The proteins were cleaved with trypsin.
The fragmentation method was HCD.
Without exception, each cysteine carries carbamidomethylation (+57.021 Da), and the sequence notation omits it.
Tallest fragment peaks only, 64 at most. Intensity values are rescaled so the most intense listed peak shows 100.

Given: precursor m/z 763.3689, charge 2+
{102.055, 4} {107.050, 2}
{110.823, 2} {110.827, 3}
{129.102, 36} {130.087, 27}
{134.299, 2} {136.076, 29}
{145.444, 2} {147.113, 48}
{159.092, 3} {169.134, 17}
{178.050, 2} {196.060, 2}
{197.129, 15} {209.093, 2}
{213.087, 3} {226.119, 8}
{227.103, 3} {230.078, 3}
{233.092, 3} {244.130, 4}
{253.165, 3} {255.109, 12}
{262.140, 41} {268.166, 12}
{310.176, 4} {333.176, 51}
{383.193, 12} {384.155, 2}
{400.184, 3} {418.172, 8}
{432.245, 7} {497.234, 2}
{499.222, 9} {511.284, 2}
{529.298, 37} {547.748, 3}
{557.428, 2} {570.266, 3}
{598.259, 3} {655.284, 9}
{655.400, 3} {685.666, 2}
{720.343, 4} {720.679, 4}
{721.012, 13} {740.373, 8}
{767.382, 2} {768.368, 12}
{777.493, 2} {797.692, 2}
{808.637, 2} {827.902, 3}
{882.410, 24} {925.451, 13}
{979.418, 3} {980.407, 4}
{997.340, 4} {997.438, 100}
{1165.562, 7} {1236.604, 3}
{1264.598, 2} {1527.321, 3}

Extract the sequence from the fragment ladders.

The precursor at m/z 763.3689 with charge 2+ has a neutral mass of 1524.723 Da.

y series from the C-terminal end, starting value H2O + H+ (19.018):
y1 147.113: +128.095 = K
y2 262.140: +115.027 = D
y3 333.176: +71.036 = A
y4 432.245: +99.069 = V
y5 529.298: +97.053 = P
From the final y ion to the full peptide (MH+): 996.43 = a stretch of undetermined residues

Series: b; read from: N-terminus; start: a proton (1.007):
b? 598.259: +597.252 = a stretch of undetermined residues
b? 655.284: +57.025 = G
b? 768.368: +113.084 = L/I
b? 882.410: +114.042 = N
b? 997.438: +115.028 = D
b? 1264.598: +267.160 = a stretch of undetermined residues
From the final b ion to the full peptide (MH+, water subtracted): 243.12 = a mass that would fit D + K, or R + S

Result: [gap 597.252]GLNDPVADK, incomplete where a mass is shown. Leu and Ile weigh the same, so both are written L.

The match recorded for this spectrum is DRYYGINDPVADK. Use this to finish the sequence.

597.252 Da is DRYY, whose residues add up to 597.255.
The peptide's calculated mass is 1524.721 Da.

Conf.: 99%
Fragment ions: y(1) +K at 147.11, y(2) +D at 262.14, y(3) +A at 333.18, y(4) +V at 432.25, y(5) +P at 529.30, b(4) at 598.26, b(5) +G at 655.28, b(6) +I at 768.37, b(7) +N at 882.41, b(8) +D at 997.44, b(8)++ at 499.22, b(9)++ +P at 547.75, b(11) +VA at 1264.60, y(1)-H2O at 129.10, y(1)-NH3 at 130.09, y(2)-H2O at 244.13, y(5)-H2O at 511.28, b(2)-NH3 at 255.11, b(3)-NH3 at 418.17, b(8)-H2O at 979.42, b(8)-NH3 at 980.41, a(4) at 570.27, a(6) at 740.37, a(11) at 1236.60, PV-CO internal at 169.13, PV internal at 197.13, DP internal at 213.09, ND internal at 230.08, PVA internal at 268.17, DPVA internal at 383.19, YYG internal at 384.16, GIND internal at 400.18, imm Y at 136.08